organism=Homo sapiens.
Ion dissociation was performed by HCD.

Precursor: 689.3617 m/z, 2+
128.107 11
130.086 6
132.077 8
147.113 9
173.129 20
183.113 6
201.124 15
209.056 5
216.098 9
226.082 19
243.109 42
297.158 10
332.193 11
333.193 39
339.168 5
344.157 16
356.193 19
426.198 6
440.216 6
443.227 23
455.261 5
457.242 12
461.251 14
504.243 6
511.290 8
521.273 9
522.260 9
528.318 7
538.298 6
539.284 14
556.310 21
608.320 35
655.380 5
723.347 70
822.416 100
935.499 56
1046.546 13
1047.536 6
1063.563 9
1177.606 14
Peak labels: y1 +K (147.113), y2 +W (333.193), y3 +Q (461.251), y4 +F (608.320), y5 +D (723.347), y6 +V (822.416), y7 +L (935.499), y8 +Q (1063.563), y9 +N (1177.606), b2 +VT (201.124), b4 +NQ (443.227), b5 +L (556.310), b6 +V (655.380), y1-NH3 (130.086), b2-H2O (183.113), b3-H2O (297.158), b4-NH3 (426.198), b5-H2O (538.298), b5-NH3 (539.284), a2 (173.129), a5 (528.318), internal-TN (216.098), internal-NQ (243.109), internal-TNQ (344.157), internal-NQL (356.193), internal-NQLV (455.261), internal-TNQL (457.242)
Candidate peptides:
* VTNQLVDFQWK (secure)
PTMs: none
Share of listed intensity explained: 84%
Bonds covered: 9 of 10
Protein match: COMM domain-containing protein 6 (COMMD6, Q7Z4G1)
Residues: 15-25
Species: Homo sapiens
Residues whose order the peaks leave open: V1-T2